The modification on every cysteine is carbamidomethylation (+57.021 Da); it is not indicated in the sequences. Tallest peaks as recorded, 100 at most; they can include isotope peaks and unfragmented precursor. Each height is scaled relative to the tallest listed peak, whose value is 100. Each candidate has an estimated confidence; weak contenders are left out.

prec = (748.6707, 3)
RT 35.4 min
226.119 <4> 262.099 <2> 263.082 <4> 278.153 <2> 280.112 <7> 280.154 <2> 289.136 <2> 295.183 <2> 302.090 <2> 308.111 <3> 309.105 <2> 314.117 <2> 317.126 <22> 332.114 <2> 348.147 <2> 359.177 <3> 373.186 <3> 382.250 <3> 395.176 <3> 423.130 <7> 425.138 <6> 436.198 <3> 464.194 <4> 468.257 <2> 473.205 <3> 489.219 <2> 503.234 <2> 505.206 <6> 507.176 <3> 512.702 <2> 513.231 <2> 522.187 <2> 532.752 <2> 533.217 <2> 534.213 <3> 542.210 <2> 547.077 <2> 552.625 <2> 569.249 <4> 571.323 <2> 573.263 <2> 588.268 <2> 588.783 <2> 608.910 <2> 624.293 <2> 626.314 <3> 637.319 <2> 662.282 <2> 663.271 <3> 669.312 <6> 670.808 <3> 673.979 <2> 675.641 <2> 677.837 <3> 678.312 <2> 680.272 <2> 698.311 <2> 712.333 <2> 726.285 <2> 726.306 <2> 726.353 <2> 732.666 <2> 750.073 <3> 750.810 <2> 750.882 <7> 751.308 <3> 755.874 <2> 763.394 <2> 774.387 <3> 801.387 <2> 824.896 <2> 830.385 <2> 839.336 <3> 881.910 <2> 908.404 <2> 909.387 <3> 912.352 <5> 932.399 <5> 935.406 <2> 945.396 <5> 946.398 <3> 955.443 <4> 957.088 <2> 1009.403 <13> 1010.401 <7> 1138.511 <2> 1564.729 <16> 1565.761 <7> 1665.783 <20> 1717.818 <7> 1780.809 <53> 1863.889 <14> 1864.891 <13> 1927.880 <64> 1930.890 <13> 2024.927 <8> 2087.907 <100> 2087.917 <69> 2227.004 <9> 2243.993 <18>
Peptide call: GVCFDTGGISIKPADGM(ox)EDMK
Posterior probability: 95%
Modifications: oxidation on M17 | Elemental formula: C93H150N24O34S3 | Calculated mass: 2242.9908 Da | Mass error: -0.3 ppm | Order not fixed by the main ion series: G1-V2, G7-I9, S10-I11, A14-D15, G16-D19, M20-K21
Interpreted peaks: y2 +MK at 278.153, y6 at 726.285, y8 +AD at 912.352, y9 +P at 1009.403, y9^2 at 505.206, y10^2 +K at 569.249, y12^2 +SI at 669.312, y15 +GGI at 1564.729, y16 +T at 1665.783, y17 +D at 1780.809, y18 +F at 1927.880, y19 +C at 2087.907, b3 +GVC at 317.126, b4 +F at 464.194, b6 +DT at 680.272, y6-CH4SO at 662.282, y9-CH4SO at 945.396, y9-CH4SO^2 at 473.205, y16-NH3^2 at 824.896, y17-H2O^2 at 881.910, y18-CH4SO at 1863.889, y18-H2O^2 at 955.443, a3 at 289.136, a4 at 436.198, prec at 2243.993, int CFD at 423.130, y9-CH4SO 13C at 946.398, y9 13C at 1010.401, y18-CH4SO 13C at 1864.891

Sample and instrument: The sample material stems from Caulobacter vibrioides NA1000. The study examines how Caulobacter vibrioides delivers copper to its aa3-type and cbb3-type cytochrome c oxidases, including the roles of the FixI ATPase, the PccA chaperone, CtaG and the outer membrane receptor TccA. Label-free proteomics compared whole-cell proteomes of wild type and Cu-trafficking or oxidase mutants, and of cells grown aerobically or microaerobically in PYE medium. Recorded for this sample: strain: NA1000; material: whole cells. Protease for the digest: trypsin. Data acquired on timsTOF Pro.